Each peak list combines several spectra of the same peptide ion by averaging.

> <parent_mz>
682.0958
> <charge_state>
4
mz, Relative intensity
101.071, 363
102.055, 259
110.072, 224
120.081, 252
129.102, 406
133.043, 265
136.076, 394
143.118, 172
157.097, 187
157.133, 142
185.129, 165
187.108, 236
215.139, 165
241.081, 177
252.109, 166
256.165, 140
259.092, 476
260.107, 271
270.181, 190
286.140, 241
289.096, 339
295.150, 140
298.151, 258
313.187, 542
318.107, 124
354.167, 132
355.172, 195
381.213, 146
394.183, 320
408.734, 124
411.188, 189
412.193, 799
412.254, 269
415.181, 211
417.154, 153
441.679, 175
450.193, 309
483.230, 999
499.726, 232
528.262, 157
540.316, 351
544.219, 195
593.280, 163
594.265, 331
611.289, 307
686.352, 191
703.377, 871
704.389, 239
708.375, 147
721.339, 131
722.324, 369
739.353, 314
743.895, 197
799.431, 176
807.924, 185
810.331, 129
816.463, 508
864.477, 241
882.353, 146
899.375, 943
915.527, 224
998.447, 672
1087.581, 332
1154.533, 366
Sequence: IAQVQYLVDGLEEIGVVC(+57.02)QQAGGHAA, 99%
Monoisotopic mass: 2724.3541 Da
Explained intensity: 81%
Bonds covered: 17 of 25
Protein: Tryptophanase (tnaA, P0A853)
Assignments: y6 (483.23), y9 (899.38), b6 (703.38), y5 (412.19), y10 (998.45), b3 (313.19), b7 (816.46), int(EE) (259.09), int(GV-CO) (129.10), imm Y (136.08), y8-NH3 (722.32), y12 (1154.53), imm Q (101.07), b5 (540.32), int(C(+57.02)Q) (289.10), b10 (1087.58), y7-NH3 (594.27), y8 (739.35), y9^2+ (450.19), y7 (611.29), int(VC(+57.02)) (260.11), b4 (412.25), imm C(cam) (133.04), imm E (102.06), y3 (298.15), int(DGL) (286.14), b6 isotope (704.39), y10^2+ (499.73), b8 (915.53), imm H (110.07), int(DGLE) (415.18), y4 (355.17), b6-NH3 (686.35), int(IGV) (270.18), int(GV) (157.10), int(EE-H2O) (241.08), b7-NH3 (799.43), y9-NH3^2+ (441.68), int(GGH) (252.11), b2 (185.13), int(C(+57.02)QQ) (417.15), y9-NH3 (882.35), a2 (157.13), int(GVV) (256.17)

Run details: organism=Escherichia coli. Precursor fragmentation: HCD.